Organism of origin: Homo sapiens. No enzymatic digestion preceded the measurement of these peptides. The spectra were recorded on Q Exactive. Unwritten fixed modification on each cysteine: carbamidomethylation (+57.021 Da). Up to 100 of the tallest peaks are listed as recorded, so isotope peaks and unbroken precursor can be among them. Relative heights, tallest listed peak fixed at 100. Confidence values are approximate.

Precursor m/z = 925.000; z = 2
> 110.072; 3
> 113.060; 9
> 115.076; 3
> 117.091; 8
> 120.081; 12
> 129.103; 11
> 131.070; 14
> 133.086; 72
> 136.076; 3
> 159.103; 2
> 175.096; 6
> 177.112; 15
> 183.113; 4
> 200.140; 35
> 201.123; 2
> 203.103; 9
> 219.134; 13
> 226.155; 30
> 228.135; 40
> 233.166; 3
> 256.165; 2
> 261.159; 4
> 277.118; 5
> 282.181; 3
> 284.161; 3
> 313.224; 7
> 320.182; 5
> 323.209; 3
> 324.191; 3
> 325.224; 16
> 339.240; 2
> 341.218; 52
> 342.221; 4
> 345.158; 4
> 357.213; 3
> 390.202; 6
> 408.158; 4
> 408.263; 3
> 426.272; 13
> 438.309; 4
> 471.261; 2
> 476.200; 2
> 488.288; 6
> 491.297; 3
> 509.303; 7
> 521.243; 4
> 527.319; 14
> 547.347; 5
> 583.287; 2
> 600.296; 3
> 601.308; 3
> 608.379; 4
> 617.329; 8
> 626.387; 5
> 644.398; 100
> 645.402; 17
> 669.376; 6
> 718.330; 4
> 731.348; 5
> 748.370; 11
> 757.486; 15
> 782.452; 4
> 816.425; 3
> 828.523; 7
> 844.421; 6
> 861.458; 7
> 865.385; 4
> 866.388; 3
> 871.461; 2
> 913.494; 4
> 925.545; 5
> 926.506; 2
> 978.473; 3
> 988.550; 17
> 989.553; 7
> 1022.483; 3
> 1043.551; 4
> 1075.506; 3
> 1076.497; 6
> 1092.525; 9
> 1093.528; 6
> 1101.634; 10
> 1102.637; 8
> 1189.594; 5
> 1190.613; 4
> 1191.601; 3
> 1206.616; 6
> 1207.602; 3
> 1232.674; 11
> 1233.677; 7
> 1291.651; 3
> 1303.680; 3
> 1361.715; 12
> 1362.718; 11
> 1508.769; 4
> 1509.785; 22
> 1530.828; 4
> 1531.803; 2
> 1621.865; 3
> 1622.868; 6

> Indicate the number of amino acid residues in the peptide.
Number of residues: 16.

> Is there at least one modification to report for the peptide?
The answer is no.

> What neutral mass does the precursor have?
Take the m/z, subtract 1.00728, multiply what remains by 2, and you get 1847.985 Da.

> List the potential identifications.
NLLFEMLCALPKVTTV (confidence 99%)

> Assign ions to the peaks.
644.398	y6
341.218	b3
228.135	b2
200.140	a2
226.155	internal PK
988.550	y9
645.402	y6 M+1
325.224	internal PKV
757.486	y7
527.319	internal PKVTT
426.272	internal PKVT
219.134	y2
120.081	imm F
1361.715	y12
748.370	b6
1362.718	y12 M+1
1232.674	y11
1101.634	y10
1092.525	b9
203.103	internal TT
617.329	b5
1102.637	y10 M+1
313.224	a3
828.523	y8
989.553	y9 M+1
861.458	b7
1233.677	y11 M+1
390.202	internal LFE
844.421	b7-17
488.288	b4
1093.528	b9 M+1
547.347	y5
320.182	y3
626.387	y6-18
731.348	b6-17
277.118	internal FE
408.158	internal FEM
521.243	internal LFEM
261.159	internal LF
345.158	internal LCA
438.309	internal LPKV
342.221	b3 M+1
323.209	b3-18
324.191	b3-17
1075.506	b9-17
233.166	internal LF-28
282.181	internal ALP
600.296	b5-17
1621.865	y14
339.240	internal LPK
471.261	b4-17
476.200	internal MLCA
201.123	y2-18